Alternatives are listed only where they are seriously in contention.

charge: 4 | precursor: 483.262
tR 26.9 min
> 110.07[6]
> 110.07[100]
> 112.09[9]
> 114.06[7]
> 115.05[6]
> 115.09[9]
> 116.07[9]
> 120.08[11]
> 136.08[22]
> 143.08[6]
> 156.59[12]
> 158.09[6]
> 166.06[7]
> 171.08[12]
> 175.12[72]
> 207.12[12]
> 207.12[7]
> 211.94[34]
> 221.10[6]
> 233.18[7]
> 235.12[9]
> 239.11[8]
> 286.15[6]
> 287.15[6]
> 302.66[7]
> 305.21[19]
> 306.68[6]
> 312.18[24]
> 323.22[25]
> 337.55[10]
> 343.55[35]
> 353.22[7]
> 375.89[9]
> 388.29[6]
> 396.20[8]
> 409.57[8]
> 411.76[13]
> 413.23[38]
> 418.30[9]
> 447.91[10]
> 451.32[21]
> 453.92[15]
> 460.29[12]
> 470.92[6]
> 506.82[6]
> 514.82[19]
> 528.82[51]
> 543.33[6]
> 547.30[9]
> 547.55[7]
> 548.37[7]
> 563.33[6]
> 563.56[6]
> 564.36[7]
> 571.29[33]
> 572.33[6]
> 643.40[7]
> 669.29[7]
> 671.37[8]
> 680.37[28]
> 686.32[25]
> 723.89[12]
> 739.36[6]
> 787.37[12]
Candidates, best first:
- (+304.21)-LTFRPHSTDSATHR: near certain, 99%
Chemical formula: C77[13C]7H133N25[15N]2O25 | Monoisotopic mass: 1929.0141 Da | Share of listed intensity explained: 62% | Backbone bonds with an ion: 11 of 13 | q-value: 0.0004 | Protein match: RNA polymerase-associated protein LEO1 (Leo1, Q5XJE5) | Protein's organism: Mus musculus | Neutral mass: 1929.019 Da | Residues the ladder does not order: T2-R4
Peak labels: 175.12: y1+, 312.18: y2+, 156.59: y2++, 413.23: y3+, 207.12: y3++, 571.29: y5+, 286.15: y5++, 686.32: y6+, 787.37: y7+, 418.30: b1+, 411.76: b4++, 460.29: b5++, 528.82: b6++, 572.33: b7++, 680.37: b9++, 453.92: b9+++, 723.89: b10++, 158.09: y1-NH3+, 396.20: y3-NH3+, 669.29: y6-NH3+, 563.33: b7-H2O++, 671.37: b9-H2O++, 207.12: int PH-CO, 221.10: int TH-H2O, 235.12: int PH, 239.11: int TH, 110.07: Imm-H, 112.09: Imm-R-NH3, 120.08: Imm-F, 305.21: whole tag

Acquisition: The specimen is from Mus musculus. Recorded for this sample: material: whole brain. Digestion protease: trypsin. Tandem mass spectra were obtained on Q Exactive HF-X by means of HCD fragmentation.